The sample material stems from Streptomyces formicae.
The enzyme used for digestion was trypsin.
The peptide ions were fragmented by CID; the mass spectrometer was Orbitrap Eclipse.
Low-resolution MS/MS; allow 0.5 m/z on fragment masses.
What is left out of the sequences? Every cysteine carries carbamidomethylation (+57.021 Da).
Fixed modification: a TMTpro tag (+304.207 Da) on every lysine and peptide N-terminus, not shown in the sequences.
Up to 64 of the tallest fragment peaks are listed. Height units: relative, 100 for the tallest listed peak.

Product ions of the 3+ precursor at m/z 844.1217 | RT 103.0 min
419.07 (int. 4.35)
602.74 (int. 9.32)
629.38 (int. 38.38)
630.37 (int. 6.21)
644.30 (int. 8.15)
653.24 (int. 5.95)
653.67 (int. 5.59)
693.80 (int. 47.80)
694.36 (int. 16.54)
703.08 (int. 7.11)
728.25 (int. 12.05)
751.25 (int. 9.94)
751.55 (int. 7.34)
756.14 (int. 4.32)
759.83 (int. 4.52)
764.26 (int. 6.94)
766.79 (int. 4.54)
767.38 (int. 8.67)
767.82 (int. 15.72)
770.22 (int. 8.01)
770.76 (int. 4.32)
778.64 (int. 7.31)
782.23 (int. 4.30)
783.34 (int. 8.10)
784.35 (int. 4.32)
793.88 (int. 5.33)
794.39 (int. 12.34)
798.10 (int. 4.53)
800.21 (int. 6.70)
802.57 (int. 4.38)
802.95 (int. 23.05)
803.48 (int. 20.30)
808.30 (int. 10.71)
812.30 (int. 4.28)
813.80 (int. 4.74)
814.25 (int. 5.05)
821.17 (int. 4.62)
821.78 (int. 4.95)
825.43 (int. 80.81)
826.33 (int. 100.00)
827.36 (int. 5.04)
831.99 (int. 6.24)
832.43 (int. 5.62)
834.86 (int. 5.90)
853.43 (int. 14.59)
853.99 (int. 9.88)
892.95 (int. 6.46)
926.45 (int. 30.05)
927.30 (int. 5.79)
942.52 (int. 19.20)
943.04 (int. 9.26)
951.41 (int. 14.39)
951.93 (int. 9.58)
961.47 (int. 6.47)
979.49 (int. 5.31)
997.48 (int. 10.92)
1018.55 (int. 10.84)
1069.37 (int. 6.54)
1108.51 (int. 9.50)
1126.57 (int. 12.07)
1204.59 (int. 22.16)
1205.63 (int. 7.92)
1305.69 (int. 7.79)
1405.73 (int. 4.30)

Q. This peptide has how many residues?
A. Peptide length = 20 residues.

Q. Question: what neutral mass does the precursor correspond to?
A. M = (m/z − 1.00728) × 3 = 2529.343 Da.

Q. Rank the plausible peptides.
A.
#1 GLFEPLGWTVEATPVPLDER, 99%

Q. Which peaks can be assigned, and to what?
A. 419.07 [y3], 629.38 [y5], 728.25 [y6], 825.43 [y7], 926.45 [y8], 997.48 [y9], 1126.57 [y10], 751.25 [b4], 961.47 [b6], 1018.55 [b7], 1204.59 [b8], 1305.69 [b9], 703.08 [b10(2+)], 767.82 [b11(2+)], 802.95 [b12(2+)], 853.43 [b13(2+)], 951.41 [b15(2+)], 808.30 [y7-NH3], 979.49 [y9-H2O], 1108.51 [y10-H2O], 693.80 [b10-H2O(2+)], 793.88 [b12-H2O(2+)], 892.95 [b14-H2O(2+)], 942.52 [b15-H2O(2+)], 630.37 [y5 M+1], 927.30 [y8 M+1], 1205.63 [b8 M+1]

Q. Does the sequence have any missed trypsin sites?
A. No, none.